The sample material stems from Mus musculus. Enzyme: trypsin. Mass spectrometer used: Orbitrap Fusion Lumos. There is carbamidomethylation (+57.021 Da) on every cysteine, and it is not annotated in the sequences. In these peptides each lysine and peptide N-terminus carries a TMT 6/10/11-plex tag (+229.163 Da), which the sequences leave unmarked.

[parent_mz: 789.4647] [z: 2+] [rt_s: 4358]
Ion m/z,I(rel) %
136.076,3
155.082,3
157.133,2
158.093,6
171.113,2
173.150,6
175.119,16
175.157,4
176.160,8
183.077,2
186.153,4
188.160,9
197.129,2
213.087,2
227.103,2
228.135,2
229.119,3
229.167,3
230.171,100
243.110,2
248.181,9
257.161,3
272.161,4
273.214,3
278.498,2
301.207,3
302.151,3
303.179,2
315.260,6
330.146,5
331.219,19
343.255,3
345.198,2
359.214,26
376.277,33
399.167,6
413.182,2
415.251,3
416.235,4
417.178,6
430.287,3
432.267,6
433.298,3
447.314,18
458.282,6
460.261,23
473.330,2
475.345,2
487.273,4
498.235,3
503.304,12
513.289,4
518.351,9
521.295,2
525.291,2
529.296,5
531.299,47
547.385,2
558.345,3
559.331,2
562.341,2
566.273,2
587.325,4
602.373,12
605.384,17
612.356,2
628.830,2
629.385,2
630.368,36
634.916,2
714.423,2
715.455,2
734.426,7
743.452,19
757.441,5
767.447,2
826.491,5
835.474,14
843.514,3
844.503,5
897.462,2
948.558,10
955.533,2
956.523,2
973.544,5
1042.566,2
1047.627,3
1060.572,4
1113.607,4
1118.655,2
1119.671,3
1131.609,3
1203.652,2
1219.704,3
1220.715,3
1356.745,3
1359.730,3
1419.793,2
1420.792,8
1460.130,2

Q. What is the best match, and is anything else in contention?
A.
1) ETAVLTESAAK, probability 0.99

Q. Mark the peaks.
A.
* 171.113 = internal AV
* 230.171 = tag ion
* 272.161 = internal TAV
* 331.219 = a1
* 359.214 = b1
* 376.277 = y1
* 430.287 = y2-NH3
* 432.267 = a2
* 447.314 = y2
* 460.261 = b2
* 503.304 = a3
* 513.289 = b3-H2O
* 518.351 = y3
* 531.299 = b3
* 602.373 = a4
* 605.384 = y4
* 612.356 = b4-H2O
* 630.368 = b4
* 715.455 = a5
* 734.426 = y5
* 743.452 = b5
* 826.491 = b6-H2O
* 835.474 = y6
* 844.503 = b6
* 948.558 = y7
* 955.533 = b7-H2O
* 973.544 = b7
* 1042.566 = b8-H2O
* 1047.627 = y8
* 1060.572 = b8
* 1113.607 = b9-H2O
* 1118.655 = y9
* 1131.609 = b9
* 1219.704 = y10
* 1220.715 = y10 iso1

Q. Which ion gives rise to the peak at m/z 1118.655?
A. m/z 1118.655 is identified as y9, representing the last 9 residues (AVLTESAAK), charge 1+.

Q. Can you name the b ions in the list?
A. b1, b2, b3, b4, b5, b6, b7, b8 and b9.

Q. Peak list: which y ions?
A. y1, y2, y3, y4, y5, y6, y7, y8, y9 and y10.

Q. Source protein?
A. Pre-B-cell leukemia transcription factor-interacting protein 1 (Pbxip1, Q3TVI8), residues 71 to 81.